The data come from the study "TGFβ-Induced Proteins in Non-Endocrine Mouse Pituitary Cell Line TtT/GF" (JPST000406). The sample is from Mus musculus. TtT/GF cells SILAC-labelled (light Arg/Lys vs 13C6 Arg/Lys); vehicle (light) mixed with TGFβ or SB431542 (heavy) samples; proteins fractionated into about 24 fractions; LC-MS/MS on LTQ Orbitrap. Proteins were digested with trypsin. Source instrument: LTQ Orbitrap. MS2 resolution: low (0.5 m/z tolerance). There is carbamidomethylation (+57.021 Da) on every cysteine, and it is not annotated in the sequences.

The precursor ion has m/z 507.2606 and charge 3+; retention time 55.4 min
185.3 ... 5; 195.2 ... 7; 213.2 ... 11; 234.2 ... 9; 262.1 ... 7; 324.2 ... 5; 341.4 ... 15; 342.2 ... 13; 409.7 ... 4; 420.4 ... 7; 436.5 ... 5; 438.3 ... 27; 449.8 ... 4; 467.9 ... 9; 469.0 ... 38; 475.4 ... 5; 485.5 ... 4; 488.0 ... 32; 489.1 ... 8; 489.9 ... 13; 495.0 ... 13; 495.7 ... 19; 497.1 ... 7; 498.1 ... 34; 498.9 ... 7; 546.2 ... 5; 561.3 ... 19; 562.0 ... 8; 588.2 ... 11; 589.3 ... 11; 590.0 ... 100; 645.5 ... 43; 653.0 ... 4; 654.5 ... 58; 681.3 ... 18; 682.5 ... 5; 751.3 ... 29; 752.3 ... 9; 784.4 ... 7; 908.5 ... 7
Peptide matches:
1. DPEGFVGHPVNAFK[Label:13C(6)] (very high, 99%)
PTMs: a heavy SILAC label on K14 | Molecular formula: C64[13C]6H100N18O20 | Theoretical neutral mass: 1518.7563 Da | From protein: Prolyl 4-hydroxylase subunit alpha-1 (P4ha1, Q60715) | Residues whose order the peaks leave open: D1-P2, N11-K14
Peak identities: {"195.2": "b2-H2O", "213.2": "b2", "324.2": "b3-H2O", "341.4": "y6²⁺", "342.2": "b3", "409.7": "y7²⁺", "420.4": "b8²⁺", "438.3": "y8²⁺", "469.0": "b9²⁺", "485.5": "y4", "488.0": "y9²⁺", "546.2": "b5", "561.3": "y10²⁺", "590.0": "y11²⁺", "645.5": "b6", "654.5": "y12²⁺", "681.3": "y6", "682.5": "y6 iso1"}